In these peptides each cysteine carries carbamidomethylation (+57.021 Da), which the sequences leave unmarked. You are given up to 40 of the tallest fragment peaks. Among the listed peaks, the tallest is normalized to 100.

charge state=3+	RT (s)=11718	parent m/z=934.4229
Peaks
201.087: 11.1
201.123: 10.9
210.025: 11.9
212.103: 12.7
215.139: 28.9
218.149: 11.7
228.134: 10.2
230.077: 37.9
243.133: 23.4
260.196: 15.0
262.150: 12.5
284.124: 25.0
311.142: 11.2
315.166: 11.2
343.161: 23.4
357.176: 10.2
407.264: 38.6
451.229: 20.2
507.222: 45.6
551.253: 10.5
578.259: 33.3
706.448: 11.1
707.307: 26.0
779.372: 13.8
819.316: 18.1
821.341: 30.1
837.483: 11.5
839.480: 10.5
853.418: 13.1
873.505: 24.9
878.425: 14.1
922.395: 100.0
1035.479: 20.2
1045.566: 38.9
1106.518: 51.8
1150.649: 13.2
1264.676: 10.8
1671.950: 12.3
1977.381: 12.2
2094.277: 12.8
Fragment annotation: int. EA at 201.09, y2-NH3 at 201.12, int. IT at 215.14, y2 at 218.15, int. GGL at 228.13, b3 at 230.08, int. LE at 243.13, a4 at 315.17, b4 at 343.16, int. GGLE at 357.18, y4 at 507.22, y5 at 578.26, y6 at 707.31, b8 at 819.32, y7 at 821.34, y8 at 922.40, y9 at 1035.48, y10 at 1106.52
Potential peptides:
- DGGLESMELQGTMFAQAITNEACEAK	0.90
Modified residues: only the fixed ones; Theoretical neutral mass: 2800.2354 Da; Backbone bonds with an ion: 11 of 25; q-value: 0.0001; Protein match: Coatomer subunit delta (A0A5K4F7M2); Protein's organism: Schistosoma mansoni

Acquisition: Taxonomy: Schistosoma mansoni. Sample conditions: material: male head; time: adult, 45 days after mouse infection; sex: male. The protease used was trypsin.